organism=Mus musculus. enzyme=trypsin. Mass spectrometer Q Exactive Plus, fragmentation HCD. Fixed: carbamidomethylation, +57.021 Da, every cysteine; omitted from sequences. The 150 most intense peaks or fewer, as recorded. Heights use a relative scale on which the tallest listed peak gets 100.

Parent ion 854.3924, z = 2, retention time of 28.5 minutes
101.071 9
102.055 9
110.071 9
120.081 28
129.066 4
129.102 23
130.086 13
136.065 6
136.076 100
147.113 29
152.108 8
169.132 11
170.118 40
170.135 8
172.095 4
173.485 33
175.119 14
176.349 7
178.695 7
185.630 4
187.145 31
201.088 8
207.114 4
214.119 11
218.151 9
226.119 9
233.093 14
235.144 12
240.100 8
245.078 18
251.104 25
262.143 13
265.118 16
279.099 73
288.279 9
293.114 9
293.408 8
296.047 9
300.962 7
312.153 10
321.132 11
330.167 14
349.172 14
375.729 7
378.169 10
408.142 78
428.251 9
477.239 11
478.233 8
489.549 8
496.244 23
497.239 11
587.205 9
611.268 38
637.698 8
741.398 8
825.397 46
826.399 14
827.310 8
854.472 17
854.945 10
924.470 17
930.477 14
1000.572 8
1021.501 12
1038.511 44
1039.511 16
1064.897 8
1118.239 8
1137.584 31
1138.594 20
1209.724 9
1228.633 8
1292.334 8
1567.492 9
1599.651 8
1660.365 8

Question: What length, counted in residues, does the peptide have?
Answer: It has 13 residues.

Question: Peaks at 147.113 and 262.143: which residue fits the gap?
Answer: With a residue mass of 115.027, aspartate (D) matches the gap of 115.030.

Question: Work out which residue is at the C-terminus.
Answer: Lysine, written K.

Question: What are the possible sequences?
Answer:
1. YDEYVNVK(hib)DFSDK: highly likely

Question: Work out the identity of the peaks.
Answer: 102.055: immonium E | 120.081: immonium F | 129.102: y1-H2O | 130.086: y1-NH3 | 136.076: immonium Y | 147.113: y1 | 214.119: int(VN) | 245.078: int(DE) | 251.104: a2 | 262.143: y2 | 265.118: int(EY-CO) | 279.099: b2 | 293.114: int(EY) | 330.167: int(K(hib)D) | 349.172: y3 | 408.142: b3 | 428.251: int(NVK(hib)) | 477.239: int(K(hib)DF) | 478.233: y4-H2O | 496.244: y4 | 611.268: y5 | 825.397: y6 | 826.399: y6 M+1 | 924.470: y7 | 1021.501: y8-NH3 | 1038.511: y8 | 1039.511: y8 M+1 | 1137.584: y9 | 1138.594: y9 M+1

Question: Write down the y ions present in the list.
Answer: y1, y2, y3, y4, y5, y6, y7, y8 and y9.

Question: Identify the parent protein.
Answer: Programmed cell death 6-interacting protein (Pdcd6ip, Q9WU78), residues 291 to 303.

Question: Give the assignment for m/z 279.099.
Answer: Ion: b2. m/z: 279.099. Corresponds to the first 2 residues (YD), charge 1+.